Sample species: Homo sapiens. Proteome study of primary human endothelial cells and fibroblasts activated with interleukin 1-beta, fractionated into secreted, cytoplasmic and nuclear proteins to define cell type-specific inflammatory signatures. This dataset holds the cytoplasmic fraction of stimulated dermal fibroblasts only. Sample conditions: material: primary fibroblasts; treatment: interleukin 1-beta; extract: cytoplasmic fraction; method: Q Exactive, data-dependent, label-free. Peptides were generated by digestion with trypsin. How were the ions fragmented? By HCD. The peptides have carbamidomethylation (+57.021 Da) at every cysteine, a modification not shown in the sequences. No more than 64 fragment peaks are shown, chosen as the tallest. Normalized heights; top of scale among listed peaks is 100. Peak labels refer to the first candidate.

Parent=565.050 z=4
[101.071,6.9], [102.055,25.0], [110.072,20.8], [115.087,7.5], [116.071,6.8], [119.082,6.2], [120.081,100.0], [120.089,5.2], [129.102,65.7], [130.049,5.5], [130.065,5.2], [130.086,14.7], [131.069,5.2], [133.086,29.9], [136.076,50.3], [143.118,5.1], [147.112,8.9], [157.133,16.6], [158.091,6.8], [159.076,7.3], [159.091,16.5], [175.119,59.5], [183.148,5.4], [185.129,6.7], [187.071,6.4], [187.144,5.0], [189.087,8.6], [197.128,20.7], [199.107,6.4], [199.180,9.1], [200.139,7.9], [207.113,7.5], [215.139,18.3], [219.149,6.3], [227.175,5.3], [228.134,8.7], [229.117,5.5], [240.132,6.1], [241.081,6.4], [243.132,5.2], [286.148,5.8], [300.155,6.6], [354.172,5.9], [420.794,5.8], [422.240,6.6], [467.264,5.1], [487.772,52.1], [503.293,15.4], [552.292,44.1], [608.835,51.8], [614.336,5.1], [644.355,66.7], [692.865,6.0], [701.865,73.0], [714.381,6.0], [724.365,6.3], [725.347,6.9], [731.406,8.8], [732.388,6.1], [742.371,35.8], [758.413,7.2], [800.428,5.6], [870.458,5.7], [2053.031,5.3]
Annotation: 101.07 imm Q | 102.06 imm E | 157.13 AL-CO internal | 158.09 y1-NH3 | 159.08 DA-CO internal | 175.12 y1 | 185.13 AL internal | 187.07 DA internal | 200.14 NL-CO internal | 215.14 EI-CO internal | 228.13 NL internal | 229.12 ID internal | 243.13 EI internal | 286.15 y2-NH3 | 300.16 IDA internal | 467.26 b4-NH3 | 487.77 y8^2 | 503.29 y4 | 552.29 y9^2 | 608.84 y10^2 | 644.36 y11^2 | 692.87 y12-H2O^2 | 701.87 y12^2 | 714.38 y6-NH3 | 724.37 b6-H2O | 725.35 b6-NH3 | 731.41 y6 | 742.37 b6 | 758.41 y13^2
Putative peptide: KNLQEEIDALESRVESIQR, 0.99
Modifications: none; Molecular formula: C94H161N29O35; Calculated mass: 2256.1710 Da; Explained intensity: 54%; Protein match: Prefoldin subunit 4 (PFDN4, Q9NQP4); Location: 92-110; Species: Homo sapiens; Order taken from the database: K1-E6, S12-R13, V14-E15, S16-Q18